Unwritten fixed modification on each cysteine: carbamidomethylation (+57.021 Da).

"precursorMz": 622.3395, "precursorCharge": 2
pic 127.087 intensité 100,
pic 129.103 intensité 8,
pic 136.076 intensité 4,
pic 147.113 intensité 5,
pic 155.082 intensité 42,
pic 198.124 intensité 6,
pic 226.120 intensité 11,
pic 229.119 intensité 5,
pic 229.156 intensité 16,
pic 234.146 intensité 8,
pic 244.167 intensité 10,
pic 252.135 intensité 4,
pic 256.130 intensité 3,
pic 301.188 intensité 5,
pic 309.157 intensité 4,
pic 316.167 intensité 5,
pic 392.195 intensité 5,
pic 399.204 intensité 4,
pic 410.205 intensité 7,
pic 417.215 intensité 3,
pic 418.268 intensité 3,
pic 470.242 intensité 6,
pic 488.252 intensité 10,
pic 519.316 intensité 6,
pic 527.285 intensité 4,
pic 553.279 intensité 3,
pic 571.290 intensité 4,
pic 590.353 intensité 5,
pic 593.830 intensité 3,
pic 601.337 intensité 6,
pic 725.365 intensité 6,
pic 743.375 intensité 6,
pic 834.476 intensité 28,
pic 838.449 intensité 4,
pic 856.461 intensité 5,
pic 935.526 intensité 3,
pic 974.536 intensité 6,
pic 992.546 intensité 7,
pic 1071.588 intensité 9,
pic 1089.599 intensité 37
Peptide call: GPPGTPFATAISK
Match probability: 99%
Mass error: +2.9 ppm | Matched intensity: 79% | Protein match: Titin (TTN, Q8WZ42) | Position in protein: 24351-24363 | Taxon: Homo sapiens | Neutral mass: 1242.664 Da | Residues the ladder does not order: P6-F7, A10-I11
Assignments:
a(2) 127.087
y(1)-H2O 129.103
y(1) 147.113
b(2) 155.082
y(2) 234.146
b(3) 252.135
int(PGT) 256.130
b(4) 309.157
int(PFA) 316.167
b(5)-H2O 392.195
b(5) 410.205
int(TPFA) 417.215
y(4) 418.268
int(PFATA) 488.252
y(5) 519.316
int(PGTPFA) 571.290
y(6) 590.353
y(12)++ 593.830
int(PFATAI) 601.337
b(8) 725.365
y(8) 834.476
y(9) 935.526
y(10)-H2O 974.536
y(10) 992.546
y(11)-H2O 1071.588
y(11) 1089.599

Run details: The sample was prepared from Homo sapiens. Experimental condition: clinical group: histologically normal; time: adult; material: heart; extract: basic reversed-phase peptide fractionation; method: basic reversed-phase fractionation, LTQ Orbitrap Velos; fraction: 26. Fragmentation by HCD.